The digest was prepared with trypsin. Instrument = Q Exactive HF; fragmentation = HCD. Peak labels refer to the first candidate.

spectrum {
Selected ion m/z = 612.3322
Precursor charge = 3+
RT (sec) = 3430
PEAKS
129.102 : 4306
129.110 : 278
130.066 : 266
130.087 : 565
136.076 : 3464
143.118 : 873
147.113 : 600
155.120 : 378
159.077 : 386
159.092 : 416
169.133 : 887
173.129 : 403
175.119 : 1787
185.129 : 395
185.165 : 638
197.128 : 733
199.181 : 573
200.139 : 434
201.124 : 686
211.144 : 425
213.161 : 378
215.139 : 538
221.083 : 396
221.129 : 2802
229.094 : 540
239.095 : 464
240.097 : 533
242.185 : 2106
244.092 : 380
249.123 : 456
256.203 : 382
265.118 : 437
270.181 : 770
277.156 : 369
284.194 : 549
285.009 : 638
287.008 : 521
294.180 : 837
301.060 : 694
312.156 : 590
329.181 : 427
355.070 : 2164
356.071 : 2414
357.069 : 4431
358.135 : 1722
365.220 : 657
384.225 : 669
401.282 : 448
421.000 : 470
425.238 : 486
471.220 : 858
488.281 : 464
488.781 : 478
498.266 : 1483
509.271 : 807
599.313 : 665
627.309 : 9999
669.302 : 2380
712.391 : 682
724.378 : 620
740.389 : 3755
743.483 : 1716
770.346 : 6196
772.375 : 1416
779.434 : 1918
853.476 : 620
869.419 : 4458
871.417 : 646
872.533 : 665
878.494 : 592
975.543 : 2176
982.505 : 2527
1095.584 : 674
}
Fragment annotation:
b5 627.309
y7 770.346
y8 869.419
a1 129.102
b6 740.389
y9 982.505
y6 669.302
a2 242.185
NNE internal 358.135
b4 498.266
LNNE internal 471.220
y2 294.180
y5 509.271
b2 270.181
VT internal 201.124
y10 1095.584
b3 384.225
a5 599.313
y3 365.220
LV-CO internal 185.165
b7 853.476
y1 147.113
y1-NH3 130.087
NN internal 229.094
VT-CO internal 173.129
SA internal 159.077
NE internal 244.092
LV internal 213.161
y2-NH3 277.156
Likeliest peptide: (+57.02)-VLNNEIILVTC(+57.02)GSAFK (75%); other (25%)
Precursor neutral mass: 1833.975 Da